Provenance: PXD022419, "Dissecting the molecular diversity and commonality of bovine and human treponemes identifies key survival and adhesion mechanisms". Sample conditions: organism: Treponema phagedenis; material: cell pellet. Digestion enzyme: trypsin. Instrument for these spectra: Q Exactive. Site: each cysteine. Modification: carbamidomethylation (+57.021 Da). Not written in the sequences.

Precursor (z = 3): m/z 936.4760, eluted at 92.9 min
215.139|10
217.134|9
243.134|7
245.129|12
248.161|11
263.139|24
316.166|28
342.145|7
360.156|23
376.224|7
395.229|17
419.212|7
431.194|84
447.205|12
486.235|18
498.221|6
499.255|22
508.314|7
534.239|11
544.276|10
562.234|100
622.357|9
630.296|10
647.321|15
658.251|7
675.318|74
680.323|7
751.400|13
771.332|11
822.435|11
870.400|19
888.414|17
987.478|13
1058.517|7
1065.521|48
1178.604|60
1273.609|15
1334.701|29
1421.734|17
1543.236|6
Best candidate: ELGTDCLVVATGGLSGVLENAENLFTK
Confidence: almost certain, 99%
Alternatives: none found
Mods: only the fixed ones | Monoisotopic mass: 2806.4059 Da | Mass error: +0.1 ppm | Intensity explained: 41% | Bond coverage: 15 of 26 | Measured neutral mass: 2806.406 Da | Order taken from the database: E1-L2, G3-V8, T11-G13, G16-V17, E19-N20, T26-K27
What each peak is:
215.139|10 [a_2+]
217.134|9 [?]
243.134|7 [b_2+]
245.129|12 [?]
248.161|11 [y_2+]
263.139|24 [?]
316.166|28 [?]
342.145|7 [?]
360.156|23 [?]
376.224|7 [?]
395.229|17 [y_3+]
419.212|7 [?]
431.194|84 [?]
447.205|12 [?]
486.235|18 [?]
498.221|6 [b_5-H2O+]
499.255|22 [?]
508.314|7 [y_4+]
534.239|11 [?]
544.276|10 [?]
562.234|100 [?]
622.357|9 [y_5+]
630.296|10 [?]
647.321|15 [?]
658.251|7 [b_6-H2O+]
675.318|74 [?]
680.323|7 [?]
751.400|13 [y_6+]
771.332|11 [b_7-H2O+]
822.435|11 [y_7+]
870.400|19 [b_8-H2O+]
888.414|17 [b_8+]
987.478|13 [b_9+]
1058.517|7 [b_10+]
1065.521|48 [y_9+]
1178.604|60 [y_10+]
1273.609|15 [b_13+]
1334.701|29 [y_12+]
1421.734|17 [y_13+]
1543.236|6 [?]